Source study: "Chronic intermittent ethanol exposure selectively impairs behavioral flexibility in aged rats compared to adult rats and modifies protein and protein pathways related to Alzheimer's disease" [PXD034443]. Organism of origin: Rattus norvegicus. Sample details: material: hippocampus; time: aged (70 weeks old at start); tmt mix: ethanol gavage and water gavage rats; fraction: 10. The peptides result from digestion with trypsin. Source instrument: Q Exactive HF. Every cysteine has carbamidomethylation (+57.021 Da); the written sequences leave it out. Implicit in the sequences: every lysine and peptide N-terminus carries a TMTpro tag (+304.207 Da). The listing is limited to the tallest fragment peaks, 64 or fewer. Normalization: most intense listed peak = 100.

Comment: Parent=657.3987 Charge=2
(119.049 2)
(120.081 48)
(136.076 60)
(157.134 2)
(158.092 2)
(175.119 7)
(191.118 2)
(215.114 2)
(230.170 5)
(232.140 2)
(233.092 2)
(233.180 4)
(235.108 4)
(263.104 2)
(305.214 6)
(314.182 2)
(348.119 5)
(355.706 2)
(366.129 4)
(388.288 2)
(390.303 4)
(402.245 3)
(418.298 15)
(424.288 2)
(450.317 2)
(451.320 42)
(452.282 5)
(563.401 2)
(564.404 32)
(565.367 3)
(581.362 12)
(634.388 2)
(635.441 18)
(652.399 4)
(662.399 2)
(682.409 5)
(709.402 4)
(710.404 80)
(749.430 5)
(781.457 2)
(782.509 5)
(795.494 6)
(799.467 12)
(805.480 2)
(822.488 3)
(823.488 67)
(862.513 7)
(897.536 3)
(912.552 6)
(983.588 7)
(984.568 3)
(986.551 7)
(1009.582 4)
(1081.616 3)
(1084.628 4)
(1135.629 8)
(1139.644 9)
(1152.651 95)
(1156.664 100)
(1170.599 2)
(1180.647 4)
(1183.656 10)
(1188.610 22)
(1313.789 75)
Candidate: FLSFLAVGR
Estimated confidence: strong, 90%
Formula: C57[13C]7H101N13[15N]2O14
Monoisotopic mass: 1312.7828 Da
Precursor mass error: +0.0 ppm
Intensity explained: 24%
Backbone bonds with an ion: 8 of 8
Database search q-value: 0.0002
Source protein: Amyloid beta precursor protein binding family B member 1 (Apbb1, P46933)
Observed mass: 1312.783 Da
Stretches of unproven order: none
Interpreted peaks:
(119.049 2) (?)
(120.081 48) (F immonium)
(136.076 60) (?)
(157.134 2) (?)
(158.092 2) (y_1-NH3)
(175.119 7) (y_1)
(191.118 2) (?)
(215.114 2) (y_2-NH3)
(230.170 5) (?)
(232.140 2) (y_2)
(233.092 2) (?)
(233.180 4) (?)
(235.108 4) (?)
(263.104 2) (?)
(305.214 6) (cleaved tag)
(314.182 2) (y_3-NH3)
(348.119 5) (?)
(355.706 2) (?)
(366.129 4) (?)
(388.288 2) (?)
(390.303 4) (?)
(402.245 3) (y_4)
(418.298 15) (?)
(424.288 2) (a_1)
(450.317 2) (?)
(451.320 42) (?)
(452.282 5) (b_1)
(563.401 2) (?)
(564.404 32) (?)
(565.367 3) (b_2)
(581.362 12) (?)
(634.388 2) (b_3-H2O)
(635.441 18) (?)
(652.399 4) (b_3)
(662.399 2) (y_6)
(682.409 5) (?)
(709.402 4) (?)
(710.404 80) (?)
(749.430 5) (y_7)
(781.457 2) (b_4-H2O)
(782.509 5) (?)
(795.494 6) (?)
(799.467 12) (b_4)
(805.480 2) (?)
(822.488 3) (?)
(823.488 67) (?)
(862.513 7) (y_8)
(897.536 3) (?)
(912.552 6) (b_5)
(983.588 7) (b_6)
(984.568 3) (?)
(986.551 7) (?)
(1009.582 4) (?)
(1081.616 3) (?)
(1084.628 4) (?)
(1135.629 8) (?)
(1139.644 9) (?)
(1152.651 95) (?)
(1156.664 100) (?)
(1170.599 2) (?)
(1180.647 4) (?)
(1183.656 10) (?)
(1188.610 22) (?)
(1313.789 75) (precursor)